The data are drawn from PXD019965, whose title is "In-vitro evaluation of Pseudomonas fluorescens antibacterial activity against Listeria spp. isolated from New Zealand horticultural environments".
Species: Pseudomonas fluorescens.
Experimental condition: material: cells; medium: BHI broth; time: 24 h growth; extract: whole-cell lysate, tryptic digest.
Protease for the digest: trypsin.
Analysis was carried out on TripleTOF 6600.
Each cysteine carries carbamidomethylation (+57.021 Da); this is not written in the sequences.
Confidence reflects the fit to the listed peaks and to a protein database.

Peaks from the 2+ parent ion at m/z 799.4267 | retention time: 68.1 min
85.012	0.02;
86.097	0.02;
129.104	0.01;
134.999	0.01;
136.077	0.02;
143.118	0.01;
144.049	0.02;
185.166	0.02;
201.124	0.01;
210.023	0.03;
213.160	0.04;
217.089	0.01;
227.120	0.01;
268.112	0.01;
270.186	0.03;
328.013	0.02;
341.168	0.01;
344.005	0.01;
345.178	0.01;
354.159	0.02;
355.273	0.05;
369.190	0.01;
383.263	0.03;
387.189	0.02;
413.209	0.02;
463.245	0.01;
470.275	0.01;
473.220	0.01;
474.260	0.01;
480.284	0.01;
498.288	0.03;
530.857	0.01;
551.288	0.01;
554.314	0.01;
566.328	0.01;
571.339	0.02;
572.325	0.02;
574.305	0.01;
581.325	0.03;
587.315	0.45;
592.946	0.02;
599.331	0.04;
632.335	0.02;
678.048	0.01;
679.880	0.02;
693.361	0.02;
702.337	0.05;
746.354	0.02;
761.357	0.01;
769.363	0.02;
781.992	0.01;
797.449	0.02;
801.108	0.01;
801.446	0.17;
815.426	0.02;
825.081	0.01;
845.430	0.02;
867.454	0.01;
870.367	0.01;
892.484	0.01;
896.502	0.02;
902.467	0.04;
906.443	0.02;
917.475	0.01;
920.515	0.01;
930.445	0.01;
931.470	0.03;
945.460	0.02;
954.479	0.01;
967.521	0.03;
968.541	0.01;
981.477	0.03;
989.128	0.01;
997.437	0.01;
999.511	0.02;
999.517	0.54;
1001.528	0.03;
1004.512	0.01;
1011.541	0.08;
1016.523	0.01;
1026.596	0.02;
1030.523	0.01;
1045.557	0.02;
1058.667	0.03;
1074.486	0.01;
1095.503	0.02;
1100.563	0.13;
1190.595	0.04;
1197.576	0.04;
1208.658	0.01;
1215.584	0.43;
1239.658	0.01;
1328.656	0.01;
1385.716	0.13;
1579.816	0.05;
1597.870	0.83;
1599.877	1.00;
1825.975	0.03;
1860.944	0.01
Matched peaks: imm(L/I) (86.097); y1-H2O (129.104); a2 (185.166); b2 (213.160); b3 (270.186); y3-NH3 (345.178); a4 (355.273); b4 (383.263); GIDT internal (387.189); b5-H2O (480.284); b5 (498.288); b6-H2O (581.325); y5 (587.315); b6 (599.331); y13(2+) (693.361); y6 (702.337); y7 (815.426); b9 (896.502); y8 (902.467); y9 (999.511); b10 (1011.541); y10 (1100.563); y11-H2O (1197.576); y11 (1215.584); y12 (1328.656); y13 (1385.716)
Best match: LVGIDTPSLDPQQSK [almost certain, 99%]
Modifications: none; Formula: C69H116N18O25; Calculated mass: 1596.8359 Da; Mass error: +1.8 ppm; Share of listed intensity explained: 33%; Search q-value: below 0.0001; From protein: Kynurenine formamidase (kynB, A0A5E6MMT3); Position in protein: 144-158; Protein's organism: Pseudomonas fluorescens; Stretches of unproven order: L1-V2, P11-K15